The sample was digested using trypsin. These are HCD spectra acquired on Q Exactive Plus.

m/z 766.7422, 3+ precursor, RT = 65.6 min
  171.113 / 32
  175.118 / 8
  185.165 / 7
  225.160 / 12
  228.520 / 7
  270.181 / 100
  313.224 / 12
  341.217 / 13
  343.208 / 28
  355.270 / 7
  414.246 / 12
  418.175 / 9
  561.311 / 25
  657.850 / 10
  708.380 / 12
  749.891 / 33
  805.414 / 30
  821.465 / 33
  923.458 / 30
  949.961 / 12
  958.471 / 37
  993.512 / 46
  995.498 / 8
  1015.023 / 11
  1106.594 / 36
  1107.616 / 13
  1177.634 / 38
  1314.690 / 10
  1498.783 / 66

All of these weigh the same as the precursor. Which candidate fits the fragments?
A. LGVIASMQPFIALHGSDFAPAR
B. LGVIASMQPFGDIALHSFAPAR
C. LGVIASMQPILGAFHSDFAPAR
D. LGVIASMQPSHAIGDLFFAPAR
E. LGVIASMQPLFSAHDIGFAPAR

D; LGVIASMQPSHAIGDLFFAPAR. Matched b and y ion counts: 10 for A, 10 for B, 10 for C, 17 for D and 10 for E.

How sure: 99%
Fragment matches: y1 at 175.118 | y3 at 343.208 | y4 at 414.246 | y5 at 561.311 | y6 at 708.380 | y7 at 821.465 | y9 at 993.512 | y10 at 1106.594 | y11 at 1177.634 | y12 at 1314.690 | y12(2+) at 657.850 | y14 at 1498.783 | y14(2+) at 749.891 | y18(2+) at 958.471 | y19(2+) at 1015.023 | b2 at 171.113 | b3 at 270.181 | y15-17(2+) at 805.414 | y18-17(2+) at 949.961 | int. GVIA at 341.217 | int. ASMQ at 418.175